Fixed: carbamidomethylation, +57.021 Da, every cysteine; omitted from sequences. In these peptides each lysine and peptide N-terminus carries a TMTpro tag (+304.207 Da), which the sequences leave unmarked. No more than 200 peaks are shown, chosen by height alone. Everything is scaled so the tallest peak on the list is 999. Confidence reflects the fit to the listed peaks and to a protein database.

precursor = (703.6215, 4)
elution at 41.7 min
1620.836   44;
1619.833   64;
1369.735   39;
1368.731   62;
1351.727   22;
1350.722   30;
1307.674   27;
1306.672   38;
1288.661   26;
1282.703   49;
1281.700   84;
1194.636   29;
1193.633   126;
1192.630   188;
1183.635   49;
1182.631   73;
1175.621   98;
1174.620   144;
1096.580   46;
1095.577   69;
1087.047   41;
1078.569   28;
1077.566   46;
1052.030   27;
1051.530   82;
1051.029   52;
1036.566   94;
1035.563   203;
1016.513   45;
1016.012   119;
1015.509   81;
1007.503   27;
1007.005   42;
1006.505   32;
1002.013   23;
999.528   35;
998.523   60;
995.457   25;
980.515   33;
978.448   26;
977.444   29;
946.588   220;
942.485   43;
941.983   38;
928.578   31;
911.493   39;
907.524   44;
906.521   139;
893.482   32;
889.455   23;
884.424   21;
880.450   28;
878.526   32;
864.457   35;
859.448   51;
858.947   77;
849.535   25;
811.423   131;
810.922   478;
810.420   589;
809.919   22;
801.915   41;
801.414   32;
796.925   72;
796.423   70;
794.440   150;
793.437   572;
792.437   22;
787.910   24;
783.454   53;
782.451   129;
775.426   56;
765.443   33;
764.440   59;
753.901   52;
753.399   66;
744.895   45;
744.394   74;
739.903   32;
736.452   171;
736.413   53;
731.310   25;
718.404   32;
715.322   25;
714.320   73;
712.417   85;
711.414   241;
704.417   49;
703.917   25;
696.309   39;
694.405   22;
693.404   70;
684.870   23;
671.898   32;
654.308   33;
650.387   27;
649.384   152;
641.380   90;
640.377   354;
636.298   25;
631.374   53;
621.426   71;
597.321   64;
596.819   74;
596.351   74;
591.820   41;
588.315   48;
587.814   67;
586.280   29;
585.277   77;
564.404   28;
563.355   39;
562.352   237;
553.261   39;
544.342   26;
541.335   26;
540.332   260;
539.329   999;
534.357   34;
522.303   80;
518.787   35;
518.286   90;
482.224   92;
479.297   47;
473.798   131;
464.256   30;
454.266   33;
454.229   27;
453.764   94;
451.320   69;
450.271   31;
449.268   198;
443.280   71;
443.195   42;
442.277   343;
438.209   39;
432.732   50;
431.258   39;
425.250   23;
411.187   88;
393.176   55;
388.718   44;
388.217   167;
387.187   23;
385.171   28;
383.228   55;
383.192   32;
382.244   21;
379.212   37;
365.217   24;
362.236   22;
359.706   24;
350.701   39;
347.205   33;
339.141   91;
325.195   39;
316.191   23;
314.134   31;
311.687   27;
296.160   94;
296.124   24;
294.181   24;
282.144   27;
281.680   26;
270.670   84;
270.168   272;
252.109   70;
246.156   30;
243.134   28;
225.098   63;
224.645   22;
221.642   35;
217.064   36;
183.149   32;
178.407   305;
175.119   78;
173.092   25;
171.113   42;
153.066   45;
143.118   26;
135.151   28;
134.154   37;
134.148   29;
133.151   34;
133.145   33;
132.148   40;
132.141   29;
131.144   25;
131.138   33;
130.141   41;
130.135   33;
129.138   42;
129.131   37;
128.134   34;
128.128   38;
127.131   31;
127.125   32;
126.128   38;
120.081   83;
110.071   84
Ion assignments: 175.119 is y1; 246.156 is y2; 442.277 is y4; 221.642 is y4 2+; 539.329 is y5; 270.168 is y5 2+; 640.377 is y6; 711.414 is y7; 782.451 is y8; 911.493 is y9; 998.523 is y10; 1095.577 is y11; 1192.630 is y12; 596.819 is y12 2+; 1306.672 is y13; 362.236 is b1; 449.268 is b2; 562.352 is b3; 649.384 is b4; 736.413 is b5; 793.437 is b6; 906.521 is b7; 1035.563 is b8; 1182.631 is b9; 1281.700 is b10; 1368.731 is b11; 753.399 is b12 2+; 1619.833 is b13; 810.420 is b13 2+; 858.947 is b14 2+; 1015.509 is b17 2+; 1051.029 is b18 2+; 425.250 is y4-NH3; 522.303 is y5-NH3; 311.687 is y6-H2O 2+; 693.404 is y7-H2O; 347.205 is y7-H2O 2+; 764.440 is y8-H2O; 893.482 is y9-H2O; 980.515 is y10-H2O; 1077.566 is y11-H2O; 1174.620 is y12-H2O; 587.814 is y12-H2O 2+; 1288.661 is y13-H2O; 431.258 is b2-H2O; 544.342 is b3-H2O; 631.374 is b4-H2O; 718.404 is b5-H2O; 775.426 is b6-H2O; 1350.722 is b11-H2O; 744.394 is b12-H2O 2+; 801.414 is b13-H2O 2+; 801.915 is b13-NH3 2+; 941.983 is b16-H2O 2+; 1006.505 is b17-H2O 2+; 534.357 is a3; 765.443 is a6; 878.526 is a7; 143.118 is internal GL-CO; 171.113 is internal GL; 173.092 is internal AT; 225.098 is internal SH; 243.134 is internal LE; 252.109 is internal HN; 282.144 is internal PPS; 294.181 is internal PPV; 296.124 is internal PSE-H2O; 296.160 is internal TPP; 314.134 is internal PSE; 339.141 is internal SHN; 365.217 is internal PPVA; 385.171 is internal PSEA; 387.187 is internal SGLE; 411.187 is internal PPSE; 438.209 is internal VSHN; 482.224 is internal PPSEA; 553.261 is internal PPSEAA; 110.071 is imm. H; 120.081 is imm. F; 126.128 is reporter; 127.125 is reporter; 127.131 is reporter; 128.128 is reporter; 128.134 is reporter; 129.131 is reporter; 129.138 is reporter; 130.135 is reporter; 130.141 is reporter; 131.138 is reporter; 131.144 is reporter; 132.141 is reporter; 132.148 is reporter; 133.145 is reporter; 133.151 is reporter; 134.148 is reporter; 134.154 is reporter; 135.151 is reporter; 270.670 is y5 2+ isotope; 443.280 is y4 isotope; 450.271 is b2 isotope; 540.332 is y5 isotope; 541.335 is y5 2nd isotope; 563.355 is b3 isotope; 588.315 is y12-H2O 2+ isotope; 597.321 is y12 2+ isotope; 641.380 is y6 isotope; 650.387 is b4 isotope; 694.405 is y7-H2O isotope; 712.417 is y7 isotope; 744.895 is b12-H2O 2+ isotope; 753.901 is b12 2+ isotope; 783.454 is y8 isotope; 794.440 is b6 isotope; 810.922 is b13 2+ isotope; 811.423 is b13 2+ 2nd isotope; 859.448 is b14 2+ isotope; 907.524 is b7 isotope; 942.485 is b16-H2O 2+ isotope; 999.528 is y10 isotope; 1007.005 is b17-H2O 2+ isotope; 1007.503 is b17-H2O 2+ 2nd isotope; 1016.012 is b17 2+ isotope; 1016.513 is b17 2+ 2nd isotope; 1036.566 is b8 isotope; 1051.530 is b18 2+ isotope; 1052.030 is b18 2+ 2nd isotope; 1078.569 is y11-H2O isotope; 1096.580 is y11 isotope; 1175.621 is y12-H2O isotope; 1183.635 is b9 isotope; 1193.633 is y12 isotope; 1194.636 is y12 2nd isotope; 1282.703 is b10 isotope; 1307.674 is y13 isotope; 1351.727 is b11-H2O isotope; 1369.735 is b11 isotope; 1620.836 is b13 isotope
Best match: GSISSGLEFVSHNPPSEAATPPVAR (confidence 0.99)
Mods: only the fixed ones | Molecular formula: C117[13C]7H196N32[15N]2O40 | Calculated monoisotopic mass: 2810.4524 Da | Matched intensity: 78% | Bond coverage: 23 of 24 | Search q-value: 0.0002 | Protein match: Ataxin-2 (ATXN2, Q99700) | Neutral mass: 2810.457 Da

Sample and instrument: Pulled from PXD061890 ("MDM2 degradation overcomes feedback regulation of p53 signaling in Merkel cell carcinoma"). The sample originates from Homo sapiens. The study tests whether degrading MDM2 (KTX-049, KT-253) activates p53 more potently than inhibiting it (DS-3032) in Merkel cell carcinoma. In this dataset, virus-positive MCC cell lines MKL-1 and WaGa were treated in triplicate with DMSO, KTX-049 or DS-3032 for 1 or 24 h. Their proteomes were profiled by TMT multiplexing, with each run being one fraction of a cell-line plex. Cleavage enzyme: trypsin. These are HCD spectra acquired on Orbitrap Fusion Lumos.